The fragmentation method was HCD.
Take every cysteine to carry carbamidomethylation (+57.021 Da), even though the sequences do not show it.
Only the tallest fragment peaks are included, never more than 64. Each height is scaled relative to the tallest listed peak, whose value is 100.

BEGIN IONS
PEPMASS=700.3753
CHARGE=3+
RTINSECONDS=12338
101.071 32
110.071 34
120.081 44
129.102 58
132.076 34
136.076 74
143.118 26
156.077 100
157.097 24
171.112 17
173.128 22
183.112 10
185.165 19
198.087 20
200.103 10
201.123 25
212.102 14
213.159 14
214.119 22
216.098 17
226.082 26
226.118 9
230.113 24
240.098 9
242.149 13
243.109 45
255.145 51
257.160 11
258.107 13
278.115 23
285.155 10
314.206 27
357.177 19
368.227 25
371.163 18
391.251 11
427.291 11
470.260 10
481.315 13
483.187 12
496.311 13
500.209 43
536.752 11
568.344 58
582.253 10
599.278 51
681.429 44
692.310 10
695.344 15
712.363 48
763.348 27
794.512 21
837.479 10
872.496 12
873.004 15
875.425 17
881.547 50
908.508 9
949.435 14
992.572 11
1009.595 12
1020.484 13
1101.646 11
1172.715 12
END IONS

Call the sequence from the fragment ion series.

For the precursor at m/z 700.3753 in charge state 3+, the neutral mass is 2098.104 Da.

From the C-terminus, the y series, with water plus one proton (19.018) as its origin:
y1 156.077: +137.059 = H
y2 255.145: +99.068 = V
y3 368.227: +113.082 = L/I
y4 481.315: +113.088 = L/I
y5 568.344: +87.029 = S
y6 681.429: +113.085 = L/I
y7 794.512: +113.083 = L/I
y8 881.547: +87.035 = S
y9 1009.595: +128.048 = Q
Gap from the last y ion to MH+: 1089.52 = a gap, left open

b series, reading in from the N-terminus, initial value a proton (1.007):
b2 243.109: +242.102 = tentatively N + Q, order unknown
b3 371.163: +128.054 = Q
b4 500.209: +129.046 = E
b5 599.278: +99.069 = V
b6 712.363: +113.085 = L/I
b7 875.425: +163.062 = Y

From b 875.425, y 1009.595 and the neutral mass: 215.10 = tentatively N + T, or Q + S, order unknown

Together the steps give {242.102}QEVLY{215.10}QSLLSLLVH, with each open stretch written as its mass. Any L could be I.

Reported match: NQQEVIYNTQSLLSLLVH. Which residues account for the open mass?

NQ weighs 242.102, for the gap of 242.102.
NT weighs 215.091, for the gap of 215.10.
The whole peptide comes to 2098.106 Da, against 2098.104 measured.

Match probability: 99%
Interpreted peaks:
156.077 → y1
136.076 → immonium Y
568.344 → y5
599.278 → b5
255.145 → y2
881.547 → y8
712.363 → b6
243.109 → b2
681.429 → y6
500.209 → b4
110.071 → immonium H
101.071 → immonium Q
314.206 → internal SLL
226.082 → b2-NH3
201.123 → internal SL
368.227 → y3
230.113 → internal TQ
278.115 → internal YN
173.128 → internal SL-CO
794.512 → y7
198.087 → internal NT-H2O
357.177 → internal QEV
185.165 → internal VI-CO
371.163 → b3
216.098 → internal NT
875.425 → b7
213.159 → internal VI
212.102 → internal TQ-H2O
481.315 → y4
258.107 → internal QE
1009.595 → y9
483.187 → b4-NH3
992.572 → y9-NH3
427.291 → internal LLSL
183.112 → internal SL-H2O
470.260 → internal QEVI
582.253 → b5-NH3
240.098 → internal QE-H2O